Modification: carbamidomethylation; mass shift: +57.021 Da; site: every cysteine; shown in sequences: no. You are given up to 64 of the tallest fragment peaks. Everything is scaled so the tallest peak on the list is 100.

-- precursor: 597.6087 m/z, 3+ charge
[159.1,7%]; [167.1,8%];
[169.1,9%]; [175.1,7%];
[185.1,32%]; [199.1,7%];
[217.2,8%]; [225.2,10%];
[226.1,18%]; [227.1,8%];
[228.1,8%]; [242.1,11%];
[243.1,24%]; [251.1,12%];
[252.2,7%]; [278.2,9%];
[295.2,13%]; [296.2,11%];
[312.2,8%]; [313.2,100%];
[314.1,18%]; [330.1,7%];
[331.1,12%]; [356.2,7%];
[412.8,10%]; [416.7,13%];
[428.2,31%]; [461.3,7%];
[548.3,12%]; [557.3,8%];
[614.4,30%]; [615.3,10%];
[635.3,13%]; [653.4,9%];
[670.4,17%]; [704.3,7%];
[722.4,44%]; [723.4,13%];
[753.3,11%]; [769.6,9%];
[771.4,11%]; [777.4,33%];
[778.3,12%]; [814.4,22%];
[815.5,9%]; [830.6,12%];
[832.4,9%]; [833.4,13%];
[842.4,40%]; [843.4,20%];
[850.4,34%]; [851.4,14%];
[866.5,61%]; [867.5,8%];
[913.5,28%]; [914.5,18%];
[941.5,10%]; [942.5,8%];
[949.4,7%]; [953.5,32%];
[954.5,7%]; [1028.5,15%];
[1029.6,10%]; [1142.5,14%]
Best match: IQEDYNDK(+8)YWDQR(+10)
Reliability: 0.99
Theoretical neutral mass: 1789.8026 Da; Precursor error: +0.9 ppm; Matched intensity: 37%; Bond coverage: 10 of 12; Organism: Homo sapiens; Order taken from the database: I1-Q2, E3-D4
Labelled peaks: y1 = 185.1; y2 = 313.2; y3 = 428.2; y4 = 614.4; y5 = 777.4; y6 = 913.5; y7 = 1028.5; y8 = 1142.5; y9^2 = 653.4; b2 = 242.1; y1-18 = 167.1; y2-18 = 295.2; b2-17 = 225.2; Imm-W = 159.1; y4 isotope = 615.3; y5 isotope = 778.3; y6 isotope = 914.5; y7 isotope = 1029.6

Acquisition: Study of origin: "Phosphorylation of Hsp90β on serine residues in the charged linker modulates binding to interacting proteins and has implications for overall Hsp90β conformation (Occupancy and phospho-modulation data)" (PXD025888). Sample organism: Homo sapiens. Human Hsp90β phosphorylation at two linker serines was measured in cultured cell lines by targeted mass spectrometry, and compared across stresses, drugs and cellular compartments. Wild type and a non-phosphorylatable double alanine mutant were also compared for interacting proteins. Analysis was carried out on Orbitrap Fusion. Low-resolution MS/MS; allow 0.5 m/z on fragment masses.